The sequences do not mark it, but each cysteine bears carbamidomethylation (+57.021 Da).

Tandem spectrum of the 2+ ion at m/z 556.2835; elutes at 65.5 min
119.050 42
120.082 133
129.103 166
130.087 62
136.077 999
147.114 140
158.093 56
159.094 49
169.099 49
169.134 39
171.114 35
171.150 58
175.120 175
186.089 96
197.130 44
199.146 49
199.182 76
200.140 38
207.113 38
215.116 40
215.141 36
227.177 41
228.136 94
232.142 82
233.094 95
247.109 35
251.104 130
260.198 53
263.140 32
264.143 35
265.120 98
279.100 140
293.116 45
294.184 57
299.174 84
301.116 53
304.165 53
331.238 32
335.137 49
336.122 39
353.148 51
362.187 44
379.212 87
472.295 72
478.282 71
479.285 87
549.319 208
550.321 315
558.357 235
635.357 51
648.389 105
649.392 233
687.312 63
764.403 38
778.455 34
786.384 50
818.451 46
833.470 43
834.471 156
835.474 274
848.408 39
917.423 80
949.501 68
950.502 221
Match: YDGQVAVFGR, very strong
Mods: none | Molecular formula: C50H74N14O15 | Calculated mass: 1110.5458 Da | Error: +6.0 ppm | Explained intensity: 39% | Bonds covered: 8 of 9 | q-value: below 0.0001 | Protein: E1 ubiquitin-activating enzyme (A0A8R2AJ07) | Position in protein: 444-453 | Neutral mass: 1110.552 Da | Residues the ladder does not order: Y1-D2
What each peak is: 120.08 F immonium, 136.08 Y immonium, 158.09 y1-NH3, 175.12 y1, 215.12 y2-NH3, 232.14 y2, 251.10 a2, 279.10 b2, 299.17 int QVA, 301.12 int DGQ, 336.12 b3, 362.19 y3-NH3, 379.21 y3, 478.28 y4, 549.32 y5, 648.39 y6, 833.47 y8

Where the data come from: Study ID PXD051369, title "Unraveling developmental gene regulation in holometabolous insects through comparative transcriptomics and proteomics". Sample from Bombyx mori. Recorded for this sample: material: whole animal; time: egg, freshly laid (white); stage: egg. Digestion was done with trypsin. Instrument and fragmentation method: Orbitrap Exploris 480, HCD.